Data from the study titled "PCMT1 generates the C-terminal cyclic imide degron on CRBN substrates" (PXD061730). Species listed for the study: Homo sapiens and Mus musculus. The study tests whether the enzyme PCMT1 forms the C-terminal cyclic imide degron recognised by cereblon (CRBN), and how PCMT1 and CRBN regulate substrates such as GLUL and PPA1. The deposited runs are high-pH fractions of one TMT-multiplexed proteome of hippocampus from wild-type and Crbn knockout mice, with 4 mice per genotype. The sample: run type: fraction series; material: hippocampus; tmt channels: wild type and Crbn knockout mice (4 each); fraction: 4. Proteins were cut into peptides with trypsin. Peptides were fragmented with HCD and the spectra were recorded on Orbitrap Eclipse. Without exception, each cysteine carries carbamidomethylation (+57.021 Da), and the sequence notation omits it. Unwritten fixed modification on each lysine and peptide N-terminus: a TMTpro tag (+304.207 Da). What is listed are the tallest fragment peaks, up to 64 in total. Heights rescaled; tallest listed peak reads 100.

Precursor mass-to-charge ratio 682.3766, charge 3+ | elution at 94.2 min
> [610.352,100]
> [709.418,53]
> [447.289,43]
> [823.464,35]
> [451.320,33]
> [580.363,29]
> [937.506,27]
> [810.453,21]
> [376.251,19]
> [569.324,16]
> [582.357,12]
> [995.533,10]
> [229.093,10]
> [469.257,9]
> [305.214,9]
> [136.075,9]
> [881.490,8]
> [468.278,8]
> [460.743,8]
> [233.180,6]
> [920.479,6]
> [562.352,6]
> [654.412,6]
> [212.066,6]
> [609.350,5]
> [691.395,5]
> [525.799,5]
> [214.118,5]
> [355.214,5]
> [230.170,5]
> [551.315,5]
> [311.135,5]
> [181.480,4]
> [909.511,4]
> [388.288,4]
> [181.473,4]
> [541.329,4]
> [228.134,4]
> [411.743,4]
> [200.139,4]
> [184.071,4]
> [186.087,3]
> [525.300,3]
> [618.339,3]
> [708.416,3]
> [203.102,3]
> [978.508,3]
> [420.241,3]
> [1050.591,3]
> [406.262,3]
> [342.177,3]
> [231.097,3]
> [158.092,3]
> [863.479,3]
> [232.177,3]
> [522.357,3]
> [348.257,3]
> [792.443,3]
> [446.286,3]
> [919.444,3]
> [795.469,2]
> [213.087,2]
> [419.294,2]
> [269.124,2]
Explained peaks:
610.352: b3
709.418: b4
447.289: b2
823.464: b5
451.320: y1
580.363: y2
937.506: b6
810.453: y4
376.251: b1
582.357: a3
995.533: y6
229.093: internal-NN
305.214: intact tag
136.075: imm Y
881.490: y5
920.479: b6-17
562.352: y2-18
691.395: y3-18
214.118: internal-VN
909.511: a6
228.134: internal-NL
200.139: internal-NL-28
186.087: internal-NA
203.102: internal-TE-28
978.508: y6-17
1050.591: b7
342.177: internal-NNL
231.097: internal-TE
158.092: internal-NA-28
863.479: y5-18
348.257: a1
792.443: y4-18
795.469: a5
213.087: internal-TE-18
419.294: a2
Peptide: AAYVNNLNATEEK, probability 99%
Mods: only the fixed ones; Formula: C77[13C]14H147N19[15N]4O29; Calculated monoisotopic mass: 2044.1086 Da; Precursor error: -0.3 ppm; Explained intensity: 77%; Backbone bonds with an ion: 11 of 12; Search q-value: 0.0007; Specificity: one end was not made by the enzyme; Residues the ladder does not order: T10-E11